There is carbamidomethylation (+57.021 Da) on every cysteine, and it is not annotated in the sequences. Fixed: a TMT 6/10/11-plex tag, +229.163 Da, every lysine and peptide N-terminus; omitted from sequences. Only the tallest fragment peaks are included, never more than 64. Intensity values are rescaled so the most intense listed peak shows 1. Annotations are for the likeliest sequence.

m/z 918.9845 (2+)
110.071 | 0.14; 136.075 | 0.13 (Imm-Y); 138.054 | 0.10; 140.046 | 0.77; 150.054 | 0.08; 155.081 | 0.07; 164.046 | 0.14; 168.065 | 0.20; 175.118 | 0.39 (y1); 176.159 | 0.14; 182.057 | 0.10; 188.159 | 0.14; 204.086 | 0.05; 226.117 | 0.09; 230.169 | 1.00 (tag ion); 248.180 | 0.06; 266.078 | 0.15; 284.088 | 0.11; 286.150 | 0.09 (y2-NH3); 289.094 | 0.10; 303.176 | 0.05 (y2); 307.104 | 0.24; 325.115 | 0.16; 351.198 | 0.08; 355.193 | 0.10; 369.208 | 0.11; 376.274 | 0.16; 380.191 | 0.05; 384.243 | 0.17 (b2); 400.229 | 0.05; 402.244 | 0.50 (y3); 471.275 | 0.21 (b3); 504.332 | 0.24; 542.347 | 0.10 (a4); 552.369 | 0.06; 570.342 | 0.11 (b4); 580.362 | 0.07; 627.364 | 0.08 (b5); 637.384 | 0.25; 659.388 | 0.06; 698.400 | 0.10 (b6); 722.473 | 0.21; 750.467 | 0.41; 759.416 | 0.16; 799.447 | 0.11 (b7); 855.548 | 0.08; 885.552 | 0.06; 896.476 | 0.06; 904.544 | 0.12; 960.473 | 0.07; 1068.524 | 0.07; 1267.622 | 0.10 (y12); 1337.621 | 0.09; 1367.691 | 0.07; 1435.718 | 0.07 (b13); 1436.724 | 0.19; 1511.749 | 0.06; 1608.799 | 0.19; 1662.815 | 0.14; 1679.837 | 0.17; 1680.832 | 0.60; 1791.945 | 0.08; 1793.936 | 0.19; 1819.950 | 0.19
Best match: PGSVGATVTGYTDVQR, 99%
PTMs: only the fixed ones
Formula: C76[13C]4H130N21[15N]O27
Calculated monoisotopic mass: 1835.9580 Da
Error: -2.0 ppm
Matched intensity: 31%
Backbone bonds with an ion: 9 of 15
Residues the ladder does not order: P1-G2, V8-D13

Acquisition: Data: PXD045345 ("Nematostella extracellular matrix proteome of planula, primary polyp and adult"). The analysed material came from Nematostella vectensis. Experimental condition: material: decellularized mesoglea (extracellular matrix). Cleavage enzyme: trypsin. What were the spectra measured on? Q Exactive.